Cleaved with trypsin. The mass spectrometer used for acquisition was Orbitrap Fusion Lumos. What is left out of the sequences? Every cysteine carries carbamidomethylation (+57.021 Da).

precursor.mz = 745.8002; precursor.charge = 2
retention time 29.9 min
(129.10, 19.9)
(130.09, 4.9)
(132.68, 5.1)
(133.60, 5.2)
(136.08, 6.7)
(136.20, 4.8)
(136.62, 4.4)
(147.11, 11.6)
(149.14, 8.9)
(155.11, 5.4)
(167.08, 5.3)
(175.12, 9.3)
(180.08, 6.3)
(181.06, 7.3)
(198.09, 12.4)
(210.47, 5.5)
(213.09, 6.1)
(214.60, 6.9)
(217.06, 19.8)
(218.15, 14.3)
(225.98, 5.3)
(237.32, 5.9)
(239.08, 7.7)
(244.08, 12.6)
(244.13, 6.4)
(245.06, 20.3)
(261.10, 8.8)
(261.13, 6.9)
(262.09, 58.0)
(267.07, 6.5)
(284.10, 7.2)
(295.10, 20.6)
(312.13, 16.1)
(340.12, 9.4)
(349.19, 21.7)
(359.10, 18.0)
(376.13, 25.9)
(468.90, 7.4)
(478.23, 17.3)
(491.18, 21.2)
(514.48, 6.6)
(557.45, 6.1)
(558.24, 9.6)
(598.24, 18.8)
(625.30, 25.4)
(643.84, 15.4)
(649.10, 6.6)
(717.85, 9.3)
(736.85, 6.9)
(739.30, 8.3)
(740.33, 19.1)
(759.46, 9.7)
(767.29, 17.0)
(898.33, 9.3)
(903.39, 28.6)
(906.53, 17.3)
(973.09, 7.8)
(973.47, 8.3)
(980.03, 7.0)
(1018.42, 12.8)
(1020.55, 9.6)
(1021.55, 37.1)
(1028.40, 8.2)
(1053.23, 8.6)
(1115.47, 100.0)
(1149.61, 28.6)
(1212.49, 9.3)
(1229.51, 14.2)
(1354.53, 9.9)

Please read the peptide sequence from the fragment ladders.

Precursor: m/z 745.8002; charge: 2+; neutral mass: 1489.586 Da.

y series from the C-terminal end, starting value H2O + H+ (19.018):
y1 147.11: +128.09 = K
y2 218.15: +71.04 = A
y3 349.19: +131.04 = M
y4 478.23: +129.04 = E
y5 625.30: +147.07 = F
y6 740.33: +115.03 = D
y7 903.39: +163.06 = Y
y8 1018.42: +115.03 = D
y9 1115.47: +97.05 = P
y10 1229.51: +114.04 = N
Last y -> MH+ (whole peptide): 261.08 = possibly C(+57.02) + T, or M(+15.99) + N

Start at 1.007 (a proton) and follow the b series from the N-terminus:
b2 262.09: +261.08 = possibly C(+57.02) + T, or M(+15.99) + N
b3 376.13: +114.04 = N

Together the steps give {261.08}NPDYDFEMAK, with each open stretch written as its mass.

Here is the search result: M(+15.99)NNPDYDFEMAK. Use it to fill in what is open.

261.08 Da is M(+15.99)N, whose residues add up to 261.078.
The whole peptide comes to 1489.585 Da, against 1489.586 measured.

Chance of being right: 99%
Peak assignments: y1-H2O = 129.10 | y1-NH3 = 130.09 | imm(Y) = 136.08 | y1 = 147.11 | b2-CH4SO = 198.09 | int PD = 213.09 | y2 = 218.15 | b2-H2O = 244.08 | b2-NH3 = 245.06 | b2 = 262.09 | b3-CH4SO = 312.13 | y3 = 349.19 | b3-NH3 = 359.10 | b3 = 376.13 | y4 = 478.23 | int PDYD = 491.18 | y9²⁺ = 558.24 | y5 = 625.30 | y6 = 740.33 | int PDYDFE = 767.29 | y7 = 903.39 | y8 = 1018.42 | y9 = 1115.47 | y10-NH3 = 1212.49 | y10 = 1229.51